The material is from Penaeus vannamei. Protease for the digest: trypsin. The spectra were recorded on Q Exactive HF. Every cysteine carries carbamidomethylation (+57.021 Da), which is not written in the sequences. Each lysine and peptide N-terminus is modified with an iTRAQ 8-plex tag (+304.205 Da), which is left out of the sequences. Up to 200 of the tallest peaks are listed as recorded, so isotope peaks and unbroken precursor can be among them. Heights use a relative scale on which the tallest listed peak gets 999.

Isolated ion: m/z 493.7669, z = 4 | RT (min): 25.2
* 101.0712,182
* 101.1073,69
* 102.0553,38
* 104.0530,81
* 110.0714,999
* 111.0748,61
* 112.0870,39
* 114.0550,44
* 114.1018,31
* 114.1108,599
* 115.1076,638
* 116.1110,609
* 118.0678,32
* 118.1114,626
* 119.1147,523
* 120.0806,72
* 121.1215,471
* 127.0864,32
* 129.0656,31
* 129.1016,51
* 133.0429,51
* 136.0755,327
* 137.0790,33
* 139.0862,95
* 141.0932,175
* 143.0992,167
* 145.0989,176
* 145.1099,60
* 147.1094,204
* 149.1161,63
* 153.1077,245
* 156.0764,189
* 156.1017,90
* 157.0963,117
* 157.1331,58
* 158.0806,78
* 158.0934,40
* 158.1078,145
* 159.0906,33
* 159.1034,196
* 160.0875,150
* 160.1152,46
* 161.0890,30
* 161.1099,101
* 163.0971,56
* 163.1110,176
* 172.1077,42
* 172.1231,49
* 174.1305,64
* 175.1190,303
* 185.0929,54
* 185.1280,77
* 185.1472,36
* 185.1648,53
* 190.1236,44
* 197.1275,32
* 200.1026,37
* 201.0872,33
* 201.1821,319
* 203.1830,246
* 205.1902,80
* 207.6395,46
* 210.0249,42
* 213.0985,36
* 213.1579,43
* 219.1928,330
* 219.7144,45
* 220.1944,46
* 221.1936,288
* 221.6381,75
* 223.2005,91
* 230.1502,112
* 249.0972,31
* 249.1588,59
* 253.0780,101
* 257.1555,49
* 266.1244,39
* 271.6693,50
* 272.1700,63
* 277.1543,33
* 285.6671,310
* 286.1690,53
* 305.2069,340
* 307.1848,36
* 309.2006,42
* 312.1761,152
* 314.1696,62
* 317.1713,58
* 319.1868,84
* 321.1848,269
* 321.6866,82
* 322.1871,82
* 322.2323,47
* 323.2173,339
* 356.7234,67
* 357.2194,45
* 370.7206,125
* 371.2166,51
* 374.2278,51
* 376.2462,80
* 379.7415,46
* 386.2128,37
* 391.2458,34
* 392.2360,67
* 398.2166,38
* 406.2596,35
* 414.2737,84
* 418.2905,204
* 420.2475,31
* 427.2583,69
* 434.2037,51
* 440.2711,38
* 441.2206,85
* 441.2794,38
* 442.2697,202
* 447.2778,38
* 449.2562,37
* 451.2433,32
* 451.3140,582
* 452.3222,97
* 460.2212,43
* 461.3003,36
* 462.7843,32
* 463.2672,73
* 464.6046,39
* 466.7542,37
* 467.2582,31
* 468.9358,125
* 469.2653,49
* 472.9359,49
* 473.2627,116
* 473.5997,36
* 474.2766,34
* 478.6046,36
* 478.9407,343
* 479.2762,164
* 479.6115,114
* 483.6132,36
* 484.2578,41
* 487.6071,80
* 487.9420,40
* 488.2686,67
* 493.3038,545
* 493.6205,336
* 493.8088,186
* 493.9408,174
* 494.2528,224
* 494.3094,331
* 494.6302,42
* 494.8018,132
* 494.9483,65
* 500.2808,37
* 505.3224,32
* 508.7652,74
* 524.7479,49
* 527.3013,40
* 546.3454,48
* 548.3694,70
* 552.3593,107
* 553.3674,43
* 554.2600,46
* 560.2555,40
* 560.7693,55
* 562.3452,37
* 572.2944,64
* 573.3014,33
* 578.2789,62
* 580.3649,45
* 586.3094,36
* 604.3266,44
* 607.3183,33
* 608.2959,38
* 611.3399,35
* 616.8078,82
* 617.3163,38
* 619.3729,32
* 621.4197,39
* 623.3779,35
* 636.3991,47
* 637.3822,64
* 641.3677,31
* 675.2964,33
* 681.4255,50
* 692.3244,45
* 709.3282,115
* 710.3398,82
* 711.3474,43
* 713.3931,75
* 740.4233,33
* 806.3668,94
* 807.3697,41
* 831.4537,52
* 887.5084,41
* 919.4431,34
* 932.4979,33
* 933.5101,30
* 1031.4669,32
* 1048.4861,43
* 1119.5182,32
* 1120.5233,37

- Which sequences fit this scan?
  HQAVLAEINNHEHR
Probability: 99%

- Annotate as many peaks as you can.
  - 101.0712: Q immonium
- 102.0553: E immonium
- 110.0714: H immonium
- 111.0748: H immonium M+1
- 112.0870: R-NH3 immonium
- 114.1018: reporter ion
- 114.1108: reporter ion
- 115.1076: reporter ion
- 116.1110: reporter ion
- 118.1114: reporter ion
- 119.1147: reporter ion
- 121.1215: reporter ion
- 158.0934: y1-NH3
- 175.1190: y1
- 221.6381: b1^2+
- 277.1543: b2-NH3^2+
- 285.6671: b2^2+
- 286.1690: b2^2+ M+1
- 312.1761: y2
- 314.1696: LAE internal
- 321.1848: b3^2+
- 321.6866: b3^2+ M+1
- 370.7206: b4^2+
- 414.2737: a1
- 427.2583: b5^2+
- 441.2206: y3
- 442.2697: b1
- 460.2212: y7^2+
- 462.7843: b6^2+
- 524.7479: y8^2+
- 527.3013: b7^2+
- 578.2789: y4
- 608.2959: y10-NH3^2+
- 616.8078: y10^2+
- 641.3677: b3
- 675.2964: y5-NH3
- 692.3244: y5
- 740.4233: b4
- 806.3668: y6
- 807.3697: y6 M+1
- 919.4431: y7
- 1031.4669: y8-NH3
- 1048.4861: y8
- 1119.5182: y9
- 1120.5233: y9 M+1

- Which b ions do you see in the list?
  b1, b2, b3, b4, b5, b6 and b7.

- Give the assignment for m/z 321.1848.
  m/z 321.1848 is assigned as b3^2+, that is, the first 3 residues (HQA), charge 2+.